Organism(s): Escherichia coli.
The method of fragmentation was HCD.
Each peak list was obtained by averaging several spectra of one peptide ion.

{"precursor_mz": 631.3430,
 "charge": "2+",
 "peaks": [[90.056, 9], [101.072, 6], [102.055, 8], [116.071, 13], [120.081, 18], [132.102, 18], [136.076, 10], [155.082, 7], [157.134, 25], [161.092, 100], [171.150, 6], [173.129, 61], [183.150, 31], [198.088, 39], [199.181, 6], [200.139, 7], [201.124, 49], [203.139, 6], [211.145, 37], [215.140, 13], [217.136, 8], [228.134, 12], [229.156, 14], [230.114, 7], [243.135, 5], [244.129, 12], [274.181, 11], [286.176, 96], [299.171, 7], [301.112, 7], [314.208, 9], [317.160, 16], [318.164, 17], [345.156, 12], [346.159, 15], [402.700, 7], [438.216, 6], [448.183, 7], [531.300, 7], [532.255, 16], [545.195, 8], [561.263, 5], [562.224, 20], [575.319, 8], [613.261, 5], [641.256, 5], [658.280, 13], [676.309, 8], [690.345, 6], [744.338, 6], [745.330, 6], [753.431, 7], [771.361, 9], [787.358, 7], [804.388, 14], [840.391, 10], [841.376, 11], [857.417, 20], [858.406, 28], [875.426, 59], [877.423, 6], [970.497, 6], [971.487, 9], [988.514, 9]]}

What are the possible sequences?
TVINFDNAIIAA 99%

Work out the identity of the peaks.
90.06 → y1
161.09 → y2
201.12 → b2
314.21 → b3
575.32 → b5
690.35 → b6
804.39 → b7
875.43 → b8
988.51 → b9
787.36 → b7-17
857.42 → b8-18
858.41 → b8-17
970.50 → b9-18
971.49 → b9-17
173.13 → a2
200.14 → IN-28 internal
228.13 → IN internal
299.17 → NAI internal
301.11 → DNA internal
448.18 → FDNA internal
120.08 → Imm-F

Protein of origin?
Dihydrolipoyl dehydrogenase (lpdA, P0A9P0), residues 134 to 145.